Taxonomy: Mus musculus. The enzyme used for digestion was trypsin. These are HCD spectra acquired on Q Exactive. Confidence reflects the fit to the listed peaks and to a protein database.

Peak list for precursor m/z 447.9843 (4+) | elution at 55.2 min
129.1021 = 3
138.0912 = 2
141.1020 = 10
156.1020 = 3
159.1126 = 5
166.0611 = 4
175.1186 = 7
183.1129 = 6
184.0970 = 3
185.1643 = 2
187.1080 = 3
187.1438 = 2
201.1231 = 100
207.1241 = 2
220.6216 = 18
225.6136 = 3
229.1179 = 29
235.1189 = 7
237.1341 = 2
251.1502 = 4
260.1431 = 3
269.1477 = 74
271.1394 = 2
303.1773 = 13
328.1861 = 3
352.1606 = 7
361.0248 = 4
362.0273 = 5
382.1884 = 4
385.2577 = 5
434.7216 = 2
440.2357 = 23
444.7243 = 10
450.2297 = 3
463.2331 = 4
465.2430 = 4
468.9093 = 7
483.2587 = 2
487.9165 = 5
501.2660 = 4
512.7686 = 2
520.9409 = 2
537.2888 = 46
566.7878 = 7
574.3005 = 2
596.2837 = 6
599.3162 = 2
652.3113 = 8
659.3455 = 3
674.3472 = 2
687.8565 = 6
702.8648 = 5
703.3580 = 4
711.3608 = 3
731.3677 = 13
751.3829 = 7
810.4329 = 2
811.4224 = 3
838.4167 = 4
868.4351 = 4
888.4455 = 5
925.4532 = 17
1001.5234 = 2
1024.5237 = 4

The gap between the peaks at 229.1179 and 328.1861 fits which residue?
The two peaks differ by 99.0682; this matches valine (V), residue mass 99.0684.

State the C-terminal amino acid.
That is arginine (R).

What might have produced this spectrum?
{"DLVSK[+114.0429]MLHVDPHQR": 0.99}

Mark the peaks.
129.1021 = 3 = unassigned
138.0912 = 2 = unassigned
141.1020 = 10 = unassigned
156.1020 = 3 = unassigned
159.1126 = 5 = internal-VS-CO
166.0611 = 4 = unassigned
175.1186 = 7 = y1
183.1129 = 6 = unassigned
184.0970 = 3 = unassigned
185.1643 = 2 = unassigned
187.1080 = 3 = internal-VS
187.1438 = 2 = unassigned
201.1231 = 100 = a2
207.1241 = 2 = internal-PH-CO
220.6216 = 18 = y3²⁺
225.6136 = 3 = unassigned
229.1179 = 29 = b2
235.1189 = 7 = internal-PH
237.1341 = 2 = internal-HV
251.1502 = 4 = internal-LH
260.1431 = 3 = unassigned
269.1477 = 74 = y4²⁺
271.1394 = 2 = unassigned
303.1773 = 13 = y2
328.1861 = 3 = b3
352.1606 = 7 = internal-HVD
361.0248 = 4 = unassigned
362.0273 = 5 = unassigned
382.1884 = 4 = internal-MLH
385.2577 = 5 = unassigned
434.7216 = 2 = unassigned
440.2357 = 23 = y3
444.7243 = 10 = y7²⁺
450.2297 = 3 = unassigned
463.2331 = 4 = unassigned
465.2430 = 4 = internal-LHVD
468.9093 = 7 = unassigned
483.2587 = 2 = unassigned
487.9165 = 5 = y11³⁺
501.2660 = 4 = y8²⁺
512.7686 = 2 = unassigned
520.9409 = 2 = y12³⁺
537.2888 = 46 = y4
566.7878 = 7 = y9²⁺
574.3005 = 2 = internal-SK[+114.0429]ML
596.2837 = 6 = unassigned
599.3162 = 2 = unassigned
652.3113 = 8 = y5
659.3455 = 3 = unassigned
674.3472 = 2 = unassigned
687.8565 = 6 = y10²⁺
702.8648 = 5 = unassigned
703.3580 = 4 = unassigned
711.3608 = 3 = unassigned
731.3677 = 13 = y11²⁺
751.3829 = 7 = y6
810.4329 = 2 = unassigned
811.4224 = 3 = unassigned
838.4167 = 4 = unassigned
868.4351 = 4 = unassigned
888.4455 = 5 = y7
925.4532 = 17 = unassigned
1001.5234 = 2 = y8
1024.5237 = 4 = unassigned

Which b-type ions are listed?
b2 and b3.

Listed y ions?
y1, y2, y3, y4, y5, y6, y7, y8, y9, y10, y11 and y12.

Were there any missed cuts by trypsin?
No site was missed.

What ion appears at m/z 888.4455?
The ion y7 accounts for m/z 888.4455: the last 7 residues (HVDPHQR), charge 1+.